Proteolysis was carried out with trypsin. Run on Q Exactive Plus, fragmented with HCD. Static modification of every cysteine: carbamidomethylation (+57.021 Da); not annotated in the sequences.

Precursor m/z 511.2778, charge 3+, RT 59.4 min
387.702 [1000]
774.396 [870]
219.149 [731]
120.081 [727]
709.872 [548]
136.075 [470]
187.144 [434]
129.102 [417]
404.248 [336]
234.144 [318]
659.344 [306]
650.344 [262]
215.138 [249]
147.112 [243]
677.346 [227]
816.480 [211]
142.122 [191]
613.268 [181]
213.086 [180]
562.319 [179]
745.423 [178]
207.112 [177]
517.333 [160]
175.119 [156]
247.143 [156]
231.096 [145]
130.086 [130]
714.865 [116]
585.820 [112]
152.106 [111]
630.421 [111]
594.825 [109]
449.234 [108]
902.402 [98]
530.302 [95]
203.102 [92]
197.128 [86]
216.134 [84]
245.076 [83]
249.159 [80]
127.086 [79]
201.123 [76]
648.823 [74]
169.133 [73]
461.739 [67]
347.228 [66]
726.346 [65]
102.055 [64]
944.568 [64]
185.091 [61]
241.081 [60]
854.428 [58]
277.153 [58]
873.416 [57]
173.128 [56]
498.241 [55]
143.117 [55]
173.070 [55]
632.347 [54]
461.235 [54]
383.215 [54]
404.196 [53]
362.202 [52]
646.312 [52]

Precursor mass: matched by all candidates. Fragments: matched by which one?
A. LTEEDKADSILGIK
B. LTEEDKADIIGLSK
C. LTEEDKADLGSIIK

Choice B, LTEEDKADIIGLSK. Tally of matched b and y ions: 10 for A, 14 for B and 12 for C.

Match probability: 99%
Peaks accounted for: 102.055 (E immonium), 129.102 (y(1)-H2O+), 130.086 (y(1)-NH3+), 147.112 (y(1)+), 187.144 (a(2)+), 197.128 (b(2)-H2O+), 215.138 (b(2)+), 216.134 (y(2)-H2O+), 234.144 (y(2)+), 347.228 (y(3)+), 404.248 (y(4)+), 517.333 (y(5)+), 530.302 (y(10)++), 585.820 (y(11)-H2O++), 594.825 (y(11)++), 630.421 (y(6)+), 650.344 (y(12)-H2O++), 659.344 (y(12)++), 709.872 (y(13)++), 816.480 (y(8)+), 902.402 (b(8)+), 944.568 (y(9)+)